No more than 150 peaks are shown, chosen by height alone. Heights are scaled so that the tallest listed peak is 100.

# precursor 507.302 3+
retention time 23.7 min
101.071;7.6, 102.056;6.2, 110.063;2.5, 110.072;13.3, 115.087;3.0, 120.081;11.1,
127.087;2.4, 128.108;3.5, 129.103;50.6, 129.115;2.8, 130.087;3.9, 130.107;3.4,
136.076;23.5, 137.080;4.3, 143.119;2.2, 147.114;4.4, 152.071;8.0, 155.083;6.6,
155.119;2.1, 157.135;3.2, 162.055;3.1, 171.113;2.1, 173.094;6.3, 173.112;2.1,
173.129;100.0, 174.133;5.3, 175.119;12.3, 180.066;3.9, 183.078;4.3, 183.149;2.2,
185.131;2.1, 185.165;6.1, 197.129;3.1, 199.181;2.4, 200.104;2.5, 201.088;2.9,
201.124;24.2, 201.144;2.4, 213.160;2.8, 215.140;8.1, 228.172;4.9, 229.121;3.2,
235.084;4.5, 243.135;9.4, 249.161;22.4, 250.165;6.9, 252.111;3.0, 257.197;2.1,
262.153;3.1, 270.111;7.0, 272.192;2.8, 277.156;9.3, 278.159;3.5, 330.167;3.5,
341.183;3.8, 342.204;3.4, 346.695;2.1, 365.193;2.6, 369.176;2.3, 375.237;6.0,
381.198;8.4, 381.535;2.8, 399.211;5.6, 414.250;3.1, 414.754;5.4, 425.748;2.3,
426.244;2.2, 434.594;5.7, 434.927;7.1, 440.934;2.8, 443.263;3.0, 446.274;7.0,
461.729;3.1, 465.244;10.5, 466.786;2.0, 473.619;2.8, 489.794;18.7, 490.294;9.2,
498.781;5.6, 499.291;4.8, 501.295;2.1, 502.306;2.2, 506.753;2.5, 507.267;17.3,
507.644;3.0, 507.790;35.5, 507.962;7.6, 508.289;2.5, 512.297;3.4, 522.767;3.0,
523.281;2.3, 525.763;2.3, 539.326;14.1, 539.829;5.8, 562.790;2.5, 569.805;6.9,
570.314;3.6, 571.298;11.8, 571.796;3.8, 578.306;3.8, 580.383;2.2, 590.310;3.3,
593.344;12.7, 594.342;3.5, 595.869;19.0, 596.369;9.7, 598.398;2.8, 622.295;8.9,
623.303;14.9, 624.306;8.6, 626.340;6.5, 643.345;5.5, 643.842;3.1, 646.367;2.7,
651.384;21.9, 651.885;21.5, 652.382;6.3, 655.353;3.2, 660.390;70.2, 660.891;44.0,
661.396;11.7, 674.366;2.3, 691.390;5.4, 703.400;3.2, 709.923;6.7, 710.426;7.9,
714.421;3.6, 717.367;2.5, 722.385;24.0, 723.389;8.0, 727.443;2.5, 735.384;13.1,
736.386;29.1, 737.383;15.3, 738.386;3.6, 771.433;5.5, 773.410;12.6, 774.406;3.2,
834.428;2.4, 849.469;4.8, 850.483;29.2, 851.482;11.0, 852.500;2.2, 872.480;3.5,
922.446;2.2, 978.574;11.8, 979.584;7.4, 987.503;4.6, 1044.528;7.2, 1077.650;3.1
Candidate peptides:
* TVELVKKEFASLR, probability 0.99
Matched intensity: 48%
From protein: Ribosome-recycling factor (frr, A0A1M6B384)
Position in protein: 17-29
Measured neutral mass: 1518.884 Da
Stretches of unproven order: S11-L12
Assignments:
- 102.056: imm(E)
- 120.081: imm(F)
- 129.115: imm(R)
- 173.129: a2
- 174.133: a2 isotope
- 175.119: y1
- 185.165: internal-LV-CO
- 201.124: b2
- 213.160: internal-LV
- 215.140: internal-EL-CO
- 228.172: internal-VK
- 229.121: internal-VE
- 243.135: internal-EL
- 257.197: internal-KK
- 330.167: b3
- 342.204: internal-VEL
- 375.237: y3
- 425.748: y7 2+
- 446.274: y4
- 473.619: y12 3+
- 489.794: y8 2+
- 490.294: y8 2+ isotope
- 501.295: precursor-H2O 3+
- 539.326: y9 2+
- 539.829: y9 2+ isotope
- 593.344: y5
- 595.869: y10 2+
- 596.369: y10 2+ isotope
- 651.384: y11-H2O 2+
- 651.885: y11-H2O 2+ isotope
- 652.382: y11-H2O 2+ 2nd isotope
- 660.390: y11 2+
- 660.891: y11 2+ isotope
- 661.396: y11 2+ 2nd isotope
- 709.923: y12 2+
- 710.426: y12 2+ isotope
- 722.385: y6
- 723.389: y6 isotope
- 850.483: y7
- 851.482: y7 isotope
- 978.574: y8
- 979.584: y8 isotope
- 1077.650: y9

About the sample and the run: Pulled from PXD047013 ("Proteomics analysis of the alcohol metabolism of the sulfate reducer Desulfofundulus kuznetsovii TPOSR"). Species sampled: Desulfofundulus sp. TPOSR. Experimental condition: strain: TPOSR (DSM 110707); genome: GCF_011393055.1; material: cells; treatment: lactate (20 mM) as electron donor; time: mid-exponential phase. Digest: trypsin. MS2 spectra: HCD, acquired on Orbitrap Exploris 480.